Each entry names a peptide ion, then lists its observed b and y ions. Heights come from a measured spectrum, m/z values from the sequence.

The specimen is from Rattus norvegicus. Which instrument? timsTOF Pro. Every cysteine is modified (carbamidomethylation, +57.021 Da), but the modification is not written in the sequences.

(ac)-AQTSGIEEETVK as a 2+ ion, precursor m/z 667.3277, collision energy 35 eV
347.229 212 y3
476.271 72 y4
487.215 364 b5
600.299 280 b6
605.314 379 y5
729.341 170 b7
734.357 653 y6
847.441 999 y7
858.384 274 b8
987.427 122 b9

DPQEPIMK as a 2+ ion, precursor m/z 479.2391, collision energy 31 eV
278.153 387 y2
341.146 199 b3
391.237 170 y3
470.188 170 b4
488.290 999 y4
567.241 126 b5
617.333 141 y5
680.325 166 b6
745.391 323 y6
842.444 64 y7

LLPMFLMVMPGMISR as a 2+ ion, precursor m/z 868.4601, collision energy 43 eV
375.235 622 y3
602.337 369 b5
660.350 722 y6
715.421 85 b6
791.390 999 y7
846.462 184 b7
890.459 415 y8
945.530 284 b8
1021.499 284 y9
1076.571 307 b9
1134.583 453 y10
1281.652 377 y11

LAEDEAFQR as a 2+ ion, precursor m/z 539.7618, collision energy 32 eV
303.178 307 y2
314.171 197 b3
429.198 261 b4
450.246 338 y3
521.283 999 y4
558.241 134 b5
650.326 855 y5
765.353 511 y6
776.346 80 b7
894.395 358 y7
965.432 989 y8

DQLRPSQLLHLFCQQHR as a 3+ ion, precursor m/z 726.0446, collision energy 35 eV
494.743 939 y7^2
526.298 554 b9^2
563.272 445 y8^2
568.295 504 y4
594.828 673 b10^2
651.370 801 b11^2
697.363 504 b6
728.326 445 y5
825.421 524 b7
875.394 425 y6
932.978 959 b15^2
938.505 415 b8
988.478 188 y7
1051.589 999 b9
1125.537 455 y8
1238.621 89 y9

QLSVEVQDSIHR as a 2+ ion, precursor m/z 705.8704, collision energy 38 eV
627.321 292 y5
755.379 426 y6
854.448 548 y7
983.490 231 y8
1082.559 621 y9
1169.591 804 y10
1236.622 999 b11

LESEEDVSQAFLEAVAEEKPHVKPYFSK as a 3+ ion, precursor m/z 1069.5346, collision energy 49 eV
234.145 75 y2
243.134 646 b2
381.213 999 y3
459.209 380 b4
641.329 462 y5
703.278 285 b6
744.896 333 y12^2
802.346 184 b7
889.379 258 b8
929.989 367 y16^2
1060.065 333 y18^2
1088.474 150 b10
1095.583 320 y19^2
1159.613 619 y20^2
1203.129 360 y21^2
1230.699 68 y10
1252.663 367 y22^2
1374.698 143 y24^2
1482.735 68 y26^2

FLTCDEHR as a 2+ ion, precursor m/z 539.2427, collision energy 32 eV
261.160 329 b2
312.178 229 y2
362.207 96 b3
441.220 370 y3
556.247 511 y4
637.265 204 b5
716.278 999 y5
817.326 684 y6
930.410 207 y7

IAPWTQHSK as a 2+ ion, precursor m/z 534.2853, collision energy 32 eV
371.204 818 y3
468.261 976 b4
499.262 806 y4
600.310 806 y5
786.389 465 y6
883.442 545 y7
921.458 738 b8
954.479 999 y8